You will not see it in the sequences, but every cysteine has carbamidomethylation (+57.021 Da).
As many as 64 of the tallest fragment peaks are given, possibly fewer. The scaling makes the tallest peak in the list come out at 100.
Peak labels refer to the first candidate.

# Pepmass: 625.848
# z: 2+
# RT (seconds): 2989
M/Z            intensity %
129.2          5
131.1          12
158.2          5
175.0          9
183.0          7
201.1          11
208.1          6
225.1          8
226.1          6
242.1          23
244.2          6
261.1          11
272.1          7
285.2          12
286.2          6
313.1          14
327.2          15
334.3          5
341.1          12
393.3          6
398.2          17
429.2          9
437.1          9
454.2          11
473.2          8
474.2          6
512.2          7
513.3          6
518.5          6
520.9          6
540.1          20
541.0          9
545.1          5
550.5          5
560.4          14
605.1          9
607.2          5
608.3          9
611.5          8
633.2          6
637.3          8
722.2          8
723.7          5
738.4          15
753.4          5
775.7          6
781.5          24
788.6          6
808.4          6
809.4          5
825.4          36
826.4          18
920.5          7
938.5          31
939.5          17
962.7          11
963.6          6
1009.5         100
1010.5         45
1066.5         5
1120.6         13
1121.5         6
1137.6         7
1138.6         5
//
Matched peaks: y1 = 175.0, y4 = 637.3, y5 = 738.4, y6 = 825.4, y7 = 938.5, y8 = 1009.5, y9 = 1137.6, b2 = 242.1, b3 = 313.1, b5 = 513.3, y6-NH3 = 808.4, y7-H2O = 920.5, y9-H2O 2+ = 560.4, b2-NH3 = 225.1, a3 = 285.2, a4 = 398.2, y6 13C = 826.4, y7 13C = 939.5, y8 13C = 1010.5, y9 13C = 1138.6
Proposed sequence: LQALSTYLWR (99%)
Elemental formula: C59H91N15O15
Theoretical neutral mass: 1249.6819 Da
Share of listed intensity explained: 53%
Bond coverage: 7 of 9
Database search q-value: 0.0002
Neutral mass: 1249.681 Da
Stretches of unproven order: Y7-W9

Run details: Taxonomy: Arabidopsis thaliana. Conditions of this sample: treatment: CLE45 peptide; material: roots; dose: 20 nM; time: 3 h treatment; extract: anti-GFP immunoprecipitate, gel lane 15-250 kDa. The peptides come from proteins digested with trypsin. Data acquired on Orbitrap Fusion. Fragment m/z values are accurate only to about 0.5.